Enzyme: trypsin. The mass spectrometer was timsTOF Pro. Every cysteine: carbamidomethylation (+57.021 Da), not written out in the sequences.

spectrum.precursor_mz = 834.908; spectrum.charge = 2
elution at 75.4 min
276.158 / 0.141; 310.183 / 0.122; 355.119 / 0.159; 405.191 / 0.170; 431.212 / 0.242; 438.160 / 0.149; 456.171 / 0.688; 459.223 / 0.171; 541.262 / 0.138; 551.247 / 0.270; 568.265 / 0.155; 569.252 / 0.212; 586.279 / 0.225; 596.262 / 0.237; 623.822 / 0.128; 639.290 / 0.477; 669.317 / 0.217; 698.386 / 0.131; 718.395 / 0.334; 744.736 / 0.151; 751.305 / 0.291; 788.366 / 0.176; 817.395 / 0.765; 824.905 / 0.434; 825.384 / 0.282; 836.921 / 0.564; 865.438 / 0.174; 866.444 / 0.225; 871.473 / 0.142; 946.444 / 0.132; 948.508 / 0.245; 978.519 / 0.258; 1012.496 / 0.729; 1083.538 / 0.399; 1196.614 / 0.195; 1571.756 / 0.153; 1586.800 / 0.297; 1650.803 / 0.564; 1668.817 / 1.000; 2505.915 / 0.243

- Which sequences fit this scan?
  1. QGADTLAFM[Oxidation]SLLEEK [0.99]

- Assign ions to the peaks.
  276.158 = y(2), 355.119 = b(4)-17, 405.191 = y(3), 456.171 = b(5)-17, 568.265 = b(6)-18, 569.252 = b(6)-17, 586.279 = b(6), 718.395 = y(6), 865.438 = y(7), 1012.496 = y(8), 1083.538 = y(9), 1196.614 = y(10), 1668.817 = prec

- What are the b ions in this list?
  b6.

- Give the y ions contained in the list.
  y2, y3, y6, y7, y8, y9 and y10.